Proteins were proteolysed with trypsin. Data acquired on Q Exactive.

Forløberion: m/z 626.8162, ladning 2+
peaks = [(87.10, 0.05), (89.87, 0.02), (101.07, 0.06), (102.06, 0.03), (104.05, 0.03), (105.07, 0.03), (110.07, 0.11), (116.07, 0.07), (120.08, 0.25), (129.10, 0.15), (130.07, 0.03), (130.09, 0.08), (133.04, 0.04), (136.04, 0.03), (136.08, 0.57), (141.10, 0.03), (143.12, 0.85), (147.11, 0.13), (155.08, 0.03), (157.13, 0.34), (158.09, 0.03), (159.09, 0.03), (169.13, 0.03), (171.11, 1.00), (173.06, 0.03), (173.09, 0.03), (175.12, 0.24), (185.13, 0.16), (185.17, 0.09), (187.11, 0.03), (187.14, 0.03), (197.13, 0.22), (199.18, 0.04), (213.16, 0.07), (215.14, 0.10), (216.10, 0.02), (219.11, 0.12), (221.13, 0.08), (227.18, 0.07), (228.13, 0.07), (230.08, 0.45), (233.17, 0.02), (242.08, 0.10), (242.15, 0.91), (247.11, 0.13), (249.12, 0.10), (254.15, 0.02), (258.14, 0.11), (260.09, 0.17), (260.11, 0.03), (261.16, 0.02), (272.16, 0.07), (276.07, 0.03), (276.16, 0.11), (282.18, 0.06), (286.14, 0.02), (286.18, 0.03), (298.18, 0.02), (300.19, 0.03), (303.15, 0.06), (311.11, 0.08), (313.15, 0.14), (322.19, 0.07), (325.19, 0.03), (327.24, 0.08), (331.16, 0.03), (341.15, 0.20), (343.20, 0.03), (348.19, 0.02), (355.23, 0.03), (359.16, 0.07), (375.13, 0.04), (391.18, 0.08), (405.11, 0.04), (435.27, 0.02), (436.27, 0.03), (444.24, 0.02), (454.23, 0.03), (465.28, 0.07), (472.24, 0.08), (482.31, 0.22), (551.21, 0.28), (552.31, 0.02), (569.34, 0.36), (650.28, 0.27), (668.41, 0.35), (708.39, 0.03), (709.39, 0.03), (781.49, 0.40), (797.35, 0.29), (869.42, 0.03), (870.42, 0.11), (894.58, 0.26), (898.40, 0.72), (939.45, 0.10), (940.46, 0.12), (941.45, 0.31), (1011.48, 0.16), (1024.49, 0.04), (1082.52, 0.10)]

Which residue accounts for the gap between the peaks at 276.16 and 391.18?
The gap is 115.02, which matches aspartate (D), residue mass 115.03.

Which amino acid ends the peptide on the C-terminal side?
Lysine, i.e. K.

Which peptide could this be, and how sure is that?
GLAITFVC[Carbamidomethyl]DEK, probability 0.99

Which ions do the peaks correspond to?
- 102.06: immonium E
- 120.08: immonium F
- 129.10: y1-H2O
- 130.09: y1-NH3
- 133.04: immonium C(cam)
- 143.12: a2
- 147.11: y1
- 157.13: internal-LA-CO
- 171.11: b2
- 185.13: internal-LA
- 187.14: internal-IT-CO
- 197.13: internal-IT-H2O
- 215.14: internal-IT
- 221.13: internal-TF-CO
- 242.15: b3
- 249.12: internal-TF
- 258.14: y2-H2O
- 260.11: internal-VC[Carbamidomethyl]
- 276.07: internal-C[Carbamidomethyl]D
- 276.16: y2
- 286.18: internal-AIT
- 327.24: a4
- 348.19: internal-TFV
- 355.23: b4
- 375.13: internal-VC[Carbamidomethyl]D
- 391.18: y3
- 405.11: internal-C[Carbamidomethyl]DE
- 551.21: y4
- 650.28: y5
- 797.35: y6
- 898.40: y7
- 1011.48: y8
- 1082.52: y9

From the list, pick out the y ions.
y1, y2, y3, y4, y5, y6, y7, y8 and y9.

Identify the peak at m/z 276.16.
That peak, m/z 276.16, is y2: the last 2 residues (EK), charge 1+.

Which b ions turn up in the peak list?
b2, b3 and b4.